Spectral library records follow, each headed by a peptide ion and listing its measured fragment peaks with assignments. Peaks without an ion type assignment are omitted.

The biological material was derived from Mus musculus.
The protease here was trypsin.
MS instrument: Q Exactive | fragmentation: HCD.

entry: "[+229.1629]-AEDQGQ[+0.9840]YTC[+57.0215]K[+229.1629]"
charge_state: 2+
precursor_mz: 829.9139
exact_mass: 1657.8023
mz: [230.1703, 273.2121, 301.2072, 376.2755, 402.2545, 430.2504, 536.3072, 545.2773, 637.3554, 673.3344, 800.4177, 859.3999, 986.4895, 1022.4648, 1096.5249, 1097.5233, 1114.5463, 1229.5734]
abundance: [100, 18, 20, 28, 10, 30, 21, 87, 13, 10, 15, 14, 8, 5, 8, 10, 11, 5]
label: ["cleaved tag", "a1", "b1", "y1", "a2", "b2", "y2", "b3", "y3", "b4", "y4", "b6", "y6", "b7", "y7-H2O", "y7-NH3", "y7", "y8"]
Confidence: 90%